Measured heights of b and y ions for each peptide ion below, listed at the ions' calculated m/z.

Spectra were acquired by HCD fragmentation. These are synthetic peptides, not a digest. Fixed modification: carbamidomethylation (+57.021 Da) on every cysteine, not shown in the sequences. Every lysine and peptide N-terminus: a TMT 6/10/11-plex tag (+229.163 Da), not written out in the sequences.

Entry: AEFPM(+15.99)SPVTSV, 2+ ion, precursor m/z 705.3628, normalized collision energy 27
-----
118.0863 | 20 y(1)
205.1183 | 190 y(2)
301.2073 | 10 b(1)
306.1660 | 320 y(3)
430.2499 | 70 b(2)
502.2871 | 270 y(5)
577.3184 | 450 b(3)
589.3192 | 100 y(6)
674.3711 | 30 b(4)
821.4065 | 410 b(5)
833.4073 | 70 y(8)
908.4385 | 999 b(6)
1104.5597 | 470 b(8)
1205.6074 | 80 b(9)
-----

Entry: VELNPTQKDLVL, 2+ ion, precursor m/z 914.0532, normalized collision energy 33
-----
231.1703 | 10 y(2)
329.2386 | 220 b(1)
458.2812 | 310 b(2)
459.2813 | 30 y(4)
571.3653 | 230 b(3)
684.9162 | 160 b(8)++
685.4082 | 450 b(4)
742.4297 | 999 b(9)++
782.4610 | 20 b(5)
798.9717 | 659 b(10)++
816.5392 | 70 y(5)
848.5059 | 849 b(11)++
883.5087 | 30 b(6)
944.5978 | 20 y(6)
1011.5672 | 60 b(7)
1045.6455 | 30 y(7)
1142.6982 | 270 y(8)
1256.7412 | 90 y(9)
1369.8252 | 60 y(10)
1498.8678 | 40 y(11)
-----

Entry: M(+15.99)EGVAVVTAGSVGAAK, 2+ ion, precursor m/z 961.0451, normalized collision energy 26
-----
376.2757 | 999 y(1)
377.2056 | 189 b(1)
447.3128 | 432 y(2)
506.2482 | 324 b(2)
518.3500 | 162 y(3)
575.3714 | 648 y(4)
662.3381 | 540 b(4)
674.4398 | 162 y(5)
733.3752 | 540 b(5)
761.4719 | 243 y(6)
818.4933 | 675 y(7)
832.4436 | 675 b(6)
889.5305 | 486 y(8)
931.5120 | 702 b(7)
990.5781 | 837 y(9)
1032.5597 | 297 b(8)
1089.6465 | 837 y(10)
1103.5968 | 189 b(9)
1188.7150 | 513 y(11)
1259.7521 | 594 y(12)
1415.8419 | 270 y(14)
1474.7773 | 189 b(14)
1544.8845 | 189 y(15)
1545.8145 | 324 b(15)
-----

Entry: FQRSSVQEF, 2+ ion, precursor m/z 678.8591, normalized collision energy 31
-----
166.0863 | 180 y(1)
374.7188 | 50 b(4)++
377.2386 | 120 b(1)
418.2348 | 140 b(5)++
423.1874 | 40 y(3)
467.7690 | 90 b(6)++
505.2972 | 60 b(2)
531.7983 | 569 b(7)++
596.3196 | 999 b(8)++
835.4623 | 70 b(5)
852.4210 | 40 y(7)
934.5308 | 180 b(6)
980.4796 | 160 y(8)
1062.5894 | 160 b(7)
1191.6320 | 70 b(8)
-----

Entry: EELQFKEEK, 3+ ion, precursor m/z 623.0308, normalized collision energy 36
-----
359.2128 | 639 b(1)
376.2757 | 929 y(1)
488.2554 | 999 b(2)
496.3130 | 330 y(4)++
505.3183 | 599 y(2)
569.8472 | 539 y(5)++
601.3395 | 549 b(3)
633.8765 | 430 y(6)++
634.3609 | 759 y(3)
681.8871 | 390 b(7)++
690.4186 | 989 y(7)++
729.3980 | 679 b(4)
746.4084 | 559 b(8)++
754.9399 | 929 y(8)++
876.4664 | 310 b(5)
991.6188 | 160 y(4)
1138.6873 | 220 y(5)
1266.7458 | 70 y(6)
-----

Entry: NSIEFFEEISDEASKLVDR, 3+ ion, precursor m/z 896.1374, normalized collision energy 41
-----
175.1190 | 579 y(1)
290.1459 | 60 y(2)
344.2131 | 310 b(1)
389.2143 | 50 y(3)
431.2452 | 519 b(2)
473.7978 | 20 y(6)++
502.2984 | 90 y(4)
509.3163 | 50 y(7)++
544.3292 | 310 b(3)
573.8376 | 120 y(8)++
631.3511 | 20 y(9)++
673.3718 | 999 b(4)
674.8671 | 20 y(10)++
731.4092 | 20 y(11)++
795.9305 | 20 y(12)++
820.4402 | 559 b(5)
859.5563 | 30 y(5)
946.5883 | 50 y(6)
967.5087 | 180 b(6)
1017.6254 | 70 y(7)
1096.5513 | 170 b(7)
1146.6680 | 120 y(8)
1225.5939 | 100 b(8)
1256.6466 | 10 b(18)++
1261.6949 | 40 y(9)
1338.6779 | 20 b(9)
1348.7269 | 120 y(10)
1461.8110 | 40 y(11)
1540.7368 | 20 b(11)
1590.8536 | 30 y(12)
1719.8962 | 20 y(13)
1866.9646 | 10 y(14)
-----

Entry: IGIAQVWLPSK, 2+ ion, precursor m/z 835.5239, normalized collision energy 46
-----
343.2543 | 440 b(1)
376.2757 | 360 y(1)
400.2757 | 999 b(2)
463.3078 | 190 y(2)
513.3598 | 679 b(3)
560.3605 | 839 y(3)
584.3969 | 629 b(4)
673.4446 | 140 y(4)
712.4555 | 939 b(5)
811.5239 | 280 b(6)
859.5239 | 20 y(5)
997.6032 | 40 b(7)
-----